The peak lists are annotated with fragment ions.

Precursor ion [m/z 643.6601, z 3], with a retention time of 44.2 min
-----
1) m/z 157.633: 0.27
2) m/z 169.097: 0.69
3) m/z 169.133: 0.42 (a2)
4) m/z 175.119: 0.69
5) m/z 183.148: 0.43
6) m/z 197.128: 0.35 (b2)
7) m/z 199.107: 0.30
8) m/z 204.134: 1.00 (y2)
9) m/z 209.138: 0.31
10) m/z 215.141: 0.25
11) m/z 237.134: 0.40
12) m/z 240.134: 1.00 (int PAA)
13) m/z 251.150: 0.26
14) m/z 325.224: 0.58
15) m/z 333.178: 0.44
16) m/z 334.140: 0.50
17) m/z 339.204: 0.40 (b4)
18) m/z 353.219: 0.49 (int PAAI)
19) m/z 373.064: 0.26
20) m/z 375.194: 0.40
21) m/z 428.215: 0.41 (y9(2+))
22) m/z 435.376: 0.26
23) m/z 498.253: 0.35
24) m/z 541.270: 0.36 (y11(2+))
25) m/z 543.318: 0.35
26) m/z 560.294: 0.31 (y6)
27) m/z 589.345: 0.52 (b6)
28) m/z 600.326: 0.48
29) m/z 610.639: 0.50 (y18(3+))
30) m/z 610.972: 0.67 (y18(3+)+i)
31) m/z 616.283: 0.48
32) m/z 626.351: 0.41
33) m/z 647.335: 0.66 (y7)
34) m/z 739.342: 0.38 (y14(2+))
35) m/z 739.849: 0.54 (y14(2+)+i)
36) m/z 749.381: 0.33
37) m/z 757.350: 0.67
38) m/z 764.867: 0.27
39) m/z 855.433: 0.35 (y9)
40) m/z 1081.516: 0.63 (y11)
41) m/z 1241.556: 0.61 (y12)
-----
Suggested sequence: VPAAIHVC[+57.0215]PEAHSGGEIGK
Posterior probability: 99%
Modifications: carbamidomethylation on C8; Chemical formula: C83H133N25O26S; Precursor mass error: +0.5 ppm; Matched intensity: 51%; Backbone bonds with an ion: 11 of 18; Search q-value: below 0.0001; Species: Cupriavidus metallidurans

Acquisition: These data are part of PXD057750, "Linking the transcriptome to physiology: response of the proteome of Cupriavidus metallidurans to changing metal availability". This one is from Cupriavidus metallidurans CH34. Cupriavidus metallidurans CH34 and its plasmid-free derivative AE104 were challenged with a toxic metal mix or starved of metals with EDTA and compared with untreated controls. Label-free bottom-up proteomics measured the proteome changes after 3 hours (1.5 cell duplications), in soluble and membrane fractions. Conditions of this sample: medium: Tris-buffered mineral salt medium with sodium gluconate. Enzyme: trypsin. Fragmentation was carried out by HCD, with Orbitrap Exploris 480 as the instrument.